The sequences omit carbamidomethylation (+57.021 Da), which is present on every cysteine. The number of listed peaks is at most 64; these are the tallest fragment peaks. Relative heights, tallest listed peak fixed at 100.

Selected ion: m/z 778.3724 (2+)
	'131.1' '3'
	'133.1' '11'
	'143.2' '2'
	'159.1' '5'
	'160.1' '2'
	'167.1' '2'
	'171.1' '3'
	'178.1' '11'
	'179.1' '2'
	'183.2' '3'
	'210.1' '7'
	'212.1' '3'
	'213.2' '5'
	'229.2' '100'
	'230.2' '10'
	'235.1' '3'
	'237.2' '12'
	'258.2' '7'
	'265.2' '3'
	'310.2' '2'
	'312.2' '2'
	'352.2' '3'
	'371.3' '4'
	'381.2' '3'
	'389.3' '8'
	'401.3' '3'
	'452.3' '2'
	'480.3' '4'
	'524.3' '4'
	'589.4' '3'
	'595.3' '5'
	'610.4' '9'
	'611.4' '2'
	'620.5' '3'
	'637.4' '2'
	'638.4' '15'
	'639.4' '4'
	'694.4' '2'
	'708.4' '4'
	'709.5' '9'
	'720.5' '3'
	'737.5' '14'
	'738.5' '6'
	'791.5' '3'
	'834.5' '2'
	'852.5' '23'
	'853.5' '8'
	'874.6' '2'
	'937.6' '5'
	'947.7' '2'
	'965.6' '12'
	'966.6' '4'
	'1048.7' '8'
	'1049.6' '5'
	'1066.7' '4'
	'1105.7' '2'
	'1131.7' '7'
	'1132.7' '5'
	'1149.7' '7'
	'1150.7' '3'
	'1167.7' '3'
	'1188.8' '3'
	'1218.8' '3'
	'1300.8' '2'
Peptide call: SAVAGDHVDLTTCPL - almost certain, 99%
Calculated mass: 1554.7348 Da; Mass error: -2.9 ppm; Observed mass: 1554.730 Da; Termini: one end was not made by the enzyme
Ions assigned: y2 at 229.2; b9 at 852.5; b7 at 638.4; b8 at 737.5; b10 at 965.6; a8 at 709.5; a7 at 610.4; b11-18 at 1048.7; b9 13C at 853.5; y3 at 389.3; b12-18 at 1149.7; b3 at 258.2; b8 13C at 738.5; b11-18 13C at 1049.6; b2 at 159.1; b10 13C at 966.6; y3-18 at 371.3; b7 13C at 639.4; b11 at 1066.7; b12 at 1167.7; b12-18 13C at 1150.7; a2 at 131.1; b7-18 at 620.5; b9-18 at 834.5; b10-18 at 947.7

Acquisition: Proteolysis: trypsin. These are HCD spectra. Fragment masses are of low resolution, good to about 0.5 m/z.